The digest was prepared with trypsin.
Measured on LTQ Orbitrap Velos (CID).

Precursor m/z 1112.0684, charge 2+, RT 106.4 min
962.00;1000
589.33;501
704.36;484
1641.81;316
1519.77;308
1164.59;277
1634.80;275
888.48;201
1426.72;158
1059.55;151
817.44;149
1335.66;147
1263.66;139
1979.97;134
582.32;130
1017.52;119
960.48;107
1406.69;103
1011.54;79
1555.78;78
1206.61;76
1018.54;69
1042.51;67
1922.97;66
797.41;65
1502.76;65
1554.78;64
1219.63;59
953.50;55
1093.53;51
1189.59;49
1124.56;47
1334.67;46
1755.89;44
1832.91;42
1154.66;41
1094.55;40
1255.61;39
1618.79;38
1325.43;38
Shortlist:
#1 SNVPAISQYVFEAIDPTFPK, probability 0.99
Modifications: none; Explained intensity: 90%; Bonds covered: 14 of 19; Stretches of unproven order: S1-N2, P4-I6, P16-T17, P19-K20
Labelled peaks:
962.00;1000 = y17^2
589.33;501 = y5
704.36;484 = y6
1641.81;316 = y14
1519.77;308 = b14
1164.59;277 = y10
1634.80;275 = b15
888.48;201 = y8
1426.72;158 = y12
1059.55;151 = b10
817.44;149 = y7
1335.66;147 = b12
1263.66;139 = y11
1979.97;134 = b18
582.32;130 = b6
1017.52;119 = y9
960.48;107 = b9
1406.69;103 = b13
1011.54;79 = y18^2
1555.78;78 = y13 iso1
1206.61;76 = b11
1018.54;69 = n/a
1042.51;67 = b10-NH3
1922.97;66 = y17
797.41;65 = b8
1502.76;65 = b14-NH3
1554.78;64 = y13
1219.63;59 = n/a
953.50;55 = n/a
1093.53;51 = n/a
1189.59;49 = b11-NH3
1124.56;47 = n/a
1334.67;46 = n/a
1755.89;44 = n/a
1832.91;42 = b17
1154.66;41 = n/a
1094.55;40 = n/a
1255.61;39 = n/a
1618.79;38 = n/a
1325.43;38 = n/a